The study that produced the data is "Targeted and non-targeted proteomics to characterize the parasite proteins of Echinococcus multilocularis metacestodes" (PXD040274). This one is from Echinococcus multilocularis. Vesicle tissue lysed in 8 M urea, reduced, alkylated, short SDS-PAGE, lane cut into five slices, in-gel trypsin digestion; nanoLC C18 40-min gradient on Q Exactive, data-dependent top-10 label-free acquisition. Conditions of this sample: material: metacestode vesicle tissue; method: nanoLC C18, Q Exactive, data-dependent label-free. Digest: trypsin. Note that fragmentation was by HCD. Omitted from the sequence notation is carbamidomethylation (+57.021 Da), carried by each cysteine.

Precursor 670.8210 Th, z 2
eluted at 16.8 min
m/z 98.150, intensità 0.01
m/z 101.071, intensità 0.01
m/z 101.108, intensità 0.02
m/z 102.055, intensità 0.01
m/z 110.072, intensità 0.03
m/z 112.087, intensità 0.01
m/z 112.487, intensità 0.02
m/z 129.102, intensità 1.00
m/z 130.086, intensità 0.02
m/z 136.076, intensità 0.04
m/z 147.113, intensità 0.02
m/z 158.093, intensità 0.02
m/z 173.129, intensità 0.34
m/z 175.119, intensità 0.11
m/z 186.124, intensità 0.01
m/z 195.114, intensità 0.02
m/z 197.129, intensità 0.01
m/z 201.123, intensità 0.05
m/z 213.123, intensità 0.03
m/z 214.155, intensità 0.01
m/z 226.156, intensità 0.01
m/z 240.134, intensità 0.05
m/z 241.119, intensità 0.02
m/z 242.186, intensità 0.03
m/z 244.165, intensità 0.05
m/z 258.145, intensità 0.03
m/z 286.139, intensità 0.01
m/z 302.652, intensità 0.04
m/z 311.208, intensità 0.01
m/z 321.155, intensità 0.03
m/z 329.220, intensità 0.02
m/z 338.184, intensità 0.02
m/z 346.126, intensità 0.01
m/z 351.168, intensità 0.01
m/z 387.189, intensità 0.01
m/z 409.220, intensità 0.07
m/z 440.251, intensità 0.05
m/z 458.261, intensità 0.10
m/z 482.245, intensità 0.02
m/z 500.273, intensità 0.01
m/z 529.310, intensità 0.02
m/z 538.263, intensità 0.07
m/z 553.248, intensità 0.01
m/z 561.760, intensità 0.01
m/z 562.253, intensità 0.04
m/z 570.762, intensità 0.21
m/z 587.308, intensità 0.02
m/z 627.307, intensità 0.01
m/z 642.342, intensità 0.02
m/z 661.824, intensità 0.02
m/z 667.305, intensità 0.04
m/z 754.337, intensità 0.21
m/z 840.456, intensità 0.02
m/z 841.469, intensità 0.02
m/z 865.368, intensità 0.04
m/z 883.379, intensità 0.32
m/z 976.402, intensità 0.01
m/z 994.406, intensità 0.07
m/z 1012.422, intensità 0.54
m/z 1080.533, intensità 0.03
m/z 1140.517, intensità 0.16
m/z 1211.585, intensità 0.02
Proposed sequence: SLKEESEEAYR (confidence 0.99)
Formula: C56H89N15O23; Monoisotopic mass: 1339.6256 Da; Protein's organism: Echinococcus multilocularis; Neutral mass: 1339.627 Da; Stretches of unproven order: none
Marked peaks: 1012.422: y(8)+, 173.129: a(2)+, 883.379: y(7)+, 754.337: y(6)+, 570.762: y(9)++, 1140.517: y(9)+, 175.119: y(1)+, 458.261: b(4)+, 409.220: y(3)+, 994.406: y(8)-H2O+, 538.263: y(4)+, 201.123: b(2)+, 240.134: internal-KE-H2O, 440.251: b(4)-H2O+, 865.368: y(7)-H2O+, 667.305: y(5)+, 136.076: Imm-Y, 562.253: y(9)-NH3++, 321.155: y(2)-NH3+, 258.145: internal-KE, 242.186: internal-LK, 338.184: y(2)+, 101.108: Imm-K, 329.220: b(3)+, 587.308: b(5)+, 158.093: y(1)-NH3+, 627.307: y(10)++, 561.760: y(9)-H2O++, 102.055: Imm-E, 112.087: Imm-R-NH3, 346.126: internal-EES, 387.189: internal-KEE, 311.208: b(3)-H2O+, 500.273: internal-LKEE